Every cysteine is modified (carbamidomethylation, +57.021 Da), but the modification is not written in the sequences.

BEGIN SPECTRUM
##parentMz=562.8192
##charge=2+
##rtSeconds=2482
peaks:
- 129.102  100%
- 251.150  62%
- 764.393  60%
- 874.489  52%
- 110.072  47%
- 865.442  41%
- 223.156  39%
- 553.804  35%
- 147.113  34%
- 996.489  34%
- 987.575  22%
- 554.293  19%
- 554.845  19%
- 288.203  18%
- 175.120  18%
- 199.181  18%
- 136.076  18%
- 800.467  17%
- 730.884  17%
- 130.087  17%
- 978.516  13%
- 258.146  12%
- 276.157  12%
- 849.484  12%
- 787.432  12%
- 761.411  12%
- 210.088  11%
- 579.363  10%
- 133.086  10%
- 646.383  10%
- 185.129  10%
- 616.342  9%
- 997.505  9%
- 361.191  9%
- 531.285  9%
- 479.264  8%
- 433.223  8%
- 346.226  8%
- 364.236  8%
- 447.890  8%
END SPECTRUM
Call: HLIDKLEEK
Estimated confidence: almost certain, 99%
Mods: none | Theoretical neutral mass: 1123.6237 Da | Precursor mass error: +0.1 ppm | Explained intensity: 53% | Protein: CDK5 and ABL1 enzyme substrate 1 (CABLES1, Q8TDN4) | Residues: 584-592 | Species: Homo sapiens | Neutral mass: 1123.624 Da | Stretches of unproven order: K5-E7
Peak annotations:
- y1 +K, 147.11
- y2 +E, 276.16
- y5 +KLE, 646.38
- y6 +D, 761.41
- y7 +I, 874.49
- y8 +L, 987.58
- b2 +HL, 251.15
- b3 +I, 364.24
- b4 +D, 479.26
- b7 +KLE, 849.48
- b8 +E, 978.52
- y1-H2O, 129.10
- y1-NH3, 130.09
- y2-H2O, 258.15
- b3-H2O, 346.23
- a2, 223.16
- immonium H, 110.07

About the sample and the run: Organism: Homo sapiens. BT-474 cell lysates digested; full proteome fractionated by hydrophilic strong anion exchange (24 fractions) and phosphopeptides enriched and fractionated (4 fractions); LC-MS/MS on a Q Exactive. Digest: trypsin. Which fragmentation method? HCD.